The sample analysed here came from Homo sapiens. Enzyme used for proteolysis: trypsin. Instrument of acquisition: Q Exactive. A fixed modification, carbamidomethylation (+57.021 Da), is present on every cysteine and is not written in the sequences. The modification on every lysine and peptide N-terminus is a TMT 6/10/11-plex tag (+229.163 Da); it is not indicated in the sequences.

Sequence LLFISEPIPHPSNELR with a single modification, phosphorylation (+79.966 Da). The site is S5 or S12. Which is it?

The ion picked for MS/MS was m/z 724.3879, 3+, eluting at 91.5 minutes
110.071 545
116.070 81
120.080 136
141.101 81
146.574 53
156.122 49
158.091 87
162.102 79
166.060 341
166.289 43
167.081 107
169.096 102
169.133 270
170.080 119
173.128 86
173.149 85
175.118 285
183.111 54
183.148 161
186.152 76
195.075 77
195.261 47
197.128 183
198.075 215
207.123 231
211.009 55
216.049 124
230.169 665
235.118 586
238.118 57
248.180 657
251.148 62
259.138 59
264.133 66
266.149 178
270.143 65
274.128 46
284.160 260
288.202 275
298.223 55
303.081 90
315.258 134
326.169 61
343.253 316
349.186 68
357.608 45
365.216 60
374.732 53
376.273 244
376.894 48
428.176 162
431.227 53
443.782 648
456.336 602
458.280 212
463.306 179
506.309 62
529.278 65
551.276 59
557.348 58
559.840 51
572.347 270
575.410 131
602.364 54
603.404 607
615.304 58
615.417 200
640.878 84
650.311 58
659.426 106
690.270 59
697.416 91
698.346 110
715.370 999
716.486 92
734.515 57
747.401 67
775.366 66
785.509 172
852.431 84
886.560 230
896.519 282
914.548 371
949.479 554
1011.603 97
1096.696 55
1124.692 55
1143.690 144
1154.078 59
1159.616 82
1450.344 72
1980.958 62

Site assignment: S5 (LLFIS[Phospho]EPIPHPSNELR). y6 at 715.370, y7 at 852.431 and y8 at 949.479 can be explained by S5 but not by S12.

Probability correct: 0.99
Annotated peaks: 110.071 Imm-H | 120.080 Imm-F | 158.091 y1-17 | 175.118 y1 | 230.169 cleaved tag | 266.149 y4^2 | 288.202 y2 | 315.258 a1 | 343.253 b1 | 349.186 y6-18^2 | 428.176 internal PSNE | 456.336 b2 | 575.410 a3 | 603.404 b3 | 698.346 y6-17 | 715.370 y6 | 716.486 b4 | 785.509 b5-98 | 852.431 y7 | 914.548 b6-98 | 949.479 y8 | 1011.603 b7-98 | 1124.692 b8-98 | 1159.616 y10